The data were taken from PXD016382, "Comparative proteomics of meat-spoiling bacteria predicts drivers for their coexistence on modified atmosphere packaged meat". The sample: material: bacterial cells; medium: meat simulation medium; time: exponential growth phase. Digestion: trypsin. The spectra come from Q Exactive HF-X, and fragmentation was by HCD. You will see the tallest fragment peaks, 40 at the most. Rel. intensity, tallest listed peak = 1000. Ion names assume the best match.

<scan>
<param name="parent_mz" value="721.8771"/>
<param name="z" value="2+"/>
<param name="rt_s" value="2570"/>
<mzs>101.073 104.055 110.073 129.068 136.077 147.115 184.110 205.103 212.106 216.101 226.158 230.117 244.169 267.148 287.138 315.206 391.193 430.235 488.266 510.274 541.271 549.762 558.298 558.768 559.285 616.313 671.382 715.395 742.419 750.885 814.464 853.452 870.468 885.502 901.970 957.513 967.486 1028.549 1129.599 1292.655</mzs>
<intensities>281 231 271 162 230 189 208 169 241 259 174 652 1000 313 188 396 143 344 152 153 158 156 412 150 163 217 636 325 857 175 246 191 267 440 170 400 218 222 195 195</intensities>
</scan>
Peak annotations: {"488.27": "y4+", "715.40": "y6+", "814.46": "y7+", "885.50": "y8+"}
Likeliest peptide: LDDDVAVNLGQQR
Confidence: fairly confident
Monoisotopic mass: 1441.7161 Da; Error: +16.3 ppm; Intensity explained: 10%; Backbone bonds with an ion: 4 of 12; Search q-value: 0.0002; Precursor neutral mass: 1441.740 Da